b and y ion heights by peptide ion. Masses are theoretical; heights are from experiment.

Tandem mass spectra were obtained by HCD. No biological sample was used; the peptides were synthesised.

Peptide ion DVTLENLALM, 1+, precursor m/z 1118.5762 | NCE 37
150.058  4 = y1
215.103  57 = b2
263.142  5 = y2
316.150  100 = b3
429.234  20 = b4
558.277  18 = b5
672.320  11 = b6
785.404  23 = b7

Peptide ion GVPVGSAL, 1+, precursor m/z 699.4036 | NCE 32
157.097  3 = b2
203.139  7 = y2
254.150  74 = b3
347.193  8 = y4
353.218  25 = b4
410.240  18 = b5
446.261  5 = y5
497.272  11 = b6
543.314  100 = y6
568.309  18 = b7

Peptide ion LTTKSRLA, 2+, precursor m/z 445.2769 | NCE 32
215.139  13 = b2
287.687  10 = y5²⁺
338.211  29 = y6²⁺
344.211  6 = b6²⁺
359.240  3 = y3
388.735  46 = y7²⁺
400.753  3 = b7²⁺
446.272  54 = y4
574.367  49 = y5
675.415  100 = y6
776.462  37 = y7

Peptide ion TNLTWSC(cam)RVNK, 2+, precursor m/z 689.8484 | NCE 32
147.113  6 = y1
216.098  100 = b2
261.156  9 = y2
329.182  23 = b3
360.224  2 = y3
430.230  12 = b4
475.237  7 = y7²⁺
516.325  5 = y4
525.761  11 = y8²⁺
582.303  14 = y9²⁺
616.309  1 = b5
639.325  5 = y10²⁺
676.356  12 = y5
763.388  49 = y6
949.467  62 = y7
1019.473  5 = b8
1050.515  61 = y8
1118.541  3 = b9
1163.599  19 = y9
1232.584  4 = b10

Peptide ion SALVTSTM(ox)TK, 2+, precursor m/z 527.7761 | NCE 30
147.113  10 = y1
159.076  21 = b2
248.160  2 = y2
272.160  60 = b3
342.665  2 = y6²⁺
371.229  8 = b4
392.199  1 = y7²⁺
395.196  3 = y3
448.742  2 = y8²⁺
472.277  6 = b5
496.244  8 = y4
583.276  21 = y5
684.323  100 = y6
783.392  51 = y7
896.476  14 = y8

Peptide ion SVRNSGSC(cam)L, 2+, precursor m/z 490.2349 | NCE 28
132.102  30 = y1
187.108  8 = b2
292.133  58 = y2
343.209  7 = b3
344.672  18 = b7²⁺
424.688  12 = b8²⁺
544.284  8 = b5
601.305  28 = b6
688.337  100 = b7
793.362  23 = y7
848.368  45 = b8

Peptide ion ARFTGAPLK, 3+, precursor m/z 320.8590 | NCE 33
147.113  91 = y1
179.128  46 = y3²⁺
228.146  56 = b2
260.197  71 = y2
357.250  86 = y3
375.214  15 = b3
428.287  7 = y4
476.262  7 = b4
485.308  16 = y5
533.283  100 = b5
604.320  8 = b6

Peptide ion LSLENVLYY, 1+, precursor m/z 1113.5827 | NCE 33
201.123  29 = b2
314.207  17 = b3
345.145  12 = y2
443.250  35 = b4
557.293  45 = b5
656.361  100 = b6
769.445  18 = b7

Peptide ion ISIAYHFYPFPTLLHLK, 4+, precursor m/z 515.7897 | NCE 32
147.113  5 = y1
201.123  27 = b2
260.197  8 = y2
343.187  1 = b6²⁺
397.256  24 = y3
411.266  46 = y7²⁺
416.721  3 = b7²⁺
498.253  6 = b8²⁺
510.340  19 = y4
546.779  4 = b9²⁺
623.424  24 = y5
685.367  2 = b6
719.364  13 = b12²⁺
724.472  32 = y6
756.922  3 = y12²⁺
821.524  100 = y7
832.435  5 = b7
873.972  5 = y14²⁺
968.593  6 = y8
995.499  15 = b8
1065.646  7 = y9
1228.709  3 = y10
1239.620  3 = b10
1375.777  2 = y11

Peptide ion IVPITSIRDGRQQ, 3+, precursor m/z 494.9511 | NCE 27
213.160  13 = b2
480.254  1 = y8²⁺
488.258  2 = y4
530.778  22 = y9²⁺
587.320  9 = y10²⁺
635.847  100 = y11²⁺
685.381  1 = y12²⁺